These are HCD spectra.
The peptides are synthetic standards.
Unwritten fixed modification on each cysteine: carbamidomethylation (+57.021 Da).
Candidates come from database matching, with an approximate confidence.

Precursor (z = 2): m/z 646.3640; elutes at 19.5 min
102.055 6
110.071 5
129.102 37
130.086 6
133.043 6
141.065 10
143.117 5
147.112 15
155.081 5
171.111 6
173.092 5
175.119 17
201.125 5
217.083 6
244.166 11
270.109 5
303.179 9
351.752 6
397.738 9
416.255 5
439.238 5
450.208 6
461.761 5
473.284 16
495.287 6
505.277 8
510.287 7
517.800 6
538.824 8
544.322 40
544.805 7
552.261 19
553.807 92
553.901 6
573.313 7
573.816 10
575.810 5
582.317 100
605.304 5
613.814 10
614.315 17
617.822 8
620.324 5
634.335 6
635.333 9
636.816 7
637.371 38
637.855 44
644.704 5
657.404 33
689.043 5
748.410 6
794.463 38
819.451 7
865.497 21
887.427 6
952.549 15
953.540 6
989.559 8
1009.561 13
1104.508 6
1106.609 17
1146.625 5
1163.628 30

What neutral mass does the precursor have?
1290.713 Da, calculated as (m/z − 1.00728) × 2.

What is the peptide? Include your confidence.
KGPGSAHLAGLAGR
Confidence in the match: high, 99%

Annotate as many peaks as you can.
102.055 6 ?
110.071 5 immonium H
129.102 37 ?
130.086 6 ?
133.043 6 ?
141.065 10 ?
143.117 5 GL-CO internal
147.112 15 ?
155.081 5 GP internal
171.111 6 GL internal
173.092 5 ?
175.119 17 y1
201.125 5 ?
217.083 6 ?
244.166 11 ?
270.109 5 ?
303.179 9 y3
351.752 6 ?
397.738 9 y8(2+)
416.255 5 y4
439.238 5 ?
450.208 6 PGSAH internal
461.761 5 ?
473.284 16 y5
495.287 6 b11(2+)
505.277 8 y11(2+)
510.287 7 ?
517.800 6 ?
538.824 8 ?
544.322 40 y6
544.805 7 y12-H2O(2+)
552.261 19 ?
553.807 92 y12(2+)
553.901 6 ?
573.313 7 y13-H2O(2+)
573.816 10 y13-NH3(2+)
575.810 5 ?
582.317 100 y13(2+)
605.304 5 ?
613.814 10 ?
614.315 17 ?
617.822 8 ?
620.324 5 ?
634.335 6 ?
635.333 9 b7
636.816 7 ?
637.371 38 parent-H2O(2+)
637.855 44 parent-NH3(2+)
644.704 5 ?
657.404 33 y7
689.043 5 ?
748.410 6 b8
794.463 38 y8
819.451 7 b9
865.497 21 y9
887.427 6 ?
952.549 15 y10
953.540 6 ?
989.559 8 b11
1009.561 13 y11
1104.508 6 ?
1106.609 17 y12
1146.625 5 ?
1163.628 30 y13